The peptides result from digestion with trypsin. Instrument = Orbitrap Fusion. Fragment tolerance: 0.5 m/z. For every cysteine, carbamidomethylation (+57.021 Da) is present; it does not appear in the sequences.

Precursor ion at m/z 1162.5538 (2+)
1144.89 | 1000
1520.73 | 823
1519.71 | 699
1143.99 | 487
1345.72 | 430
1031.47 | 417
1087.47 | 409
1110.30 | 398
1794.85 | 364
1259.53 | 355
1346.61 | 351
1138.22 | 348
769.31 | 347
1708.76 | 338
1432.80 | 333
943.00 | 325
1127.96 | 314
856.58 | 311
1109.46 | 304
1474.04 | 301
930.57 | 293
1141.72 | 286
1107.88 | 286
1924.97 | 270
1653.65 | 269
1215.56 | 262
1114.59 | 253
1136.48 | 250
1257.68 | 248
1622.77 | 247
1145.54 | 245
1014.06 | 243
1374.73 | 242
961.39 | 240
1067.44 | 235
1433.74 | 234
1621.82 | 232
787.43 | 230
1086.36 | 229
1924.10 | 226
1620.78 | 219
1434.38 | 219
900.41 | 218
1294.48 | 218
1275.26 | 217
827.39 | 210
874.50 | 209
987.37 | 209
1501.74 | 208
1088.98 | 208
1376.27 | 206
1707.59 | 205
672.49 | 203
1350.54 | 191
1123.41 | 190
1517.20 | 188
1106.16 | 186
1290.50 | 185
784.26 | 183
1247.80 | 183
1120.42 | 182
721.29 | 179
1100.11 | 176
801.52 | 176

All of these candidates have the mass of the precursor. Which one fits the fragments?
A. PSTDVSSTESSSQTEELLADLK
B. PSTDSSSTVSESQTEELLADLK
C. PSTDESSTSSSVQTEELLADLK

The answer is C. A count of matched b and y ions gives 5 for A, 5 for B and 11 for C.

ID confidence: 99%
Peak assignments: {"672.49": "y6", "801.52": "y7", "930.57": "y8", "1031.47": "y9", "1345.72": "y12", "1432.80": "y13", "1519.71": "y14", "1620.78": "y15", "1794.85": "y17", "1924.10": "y18", "1501.74": "y14-H2O", "787.43": "b8-H2O", "874.50": "b9-H2O", "961.39": "b10-H2O", "1346.61": "y12 iso1", "1433.74": "y13 iso1", "1520.73": "y14 iso1", "1621.82": "y15 iso1", "1924.97": "y18 iso1"}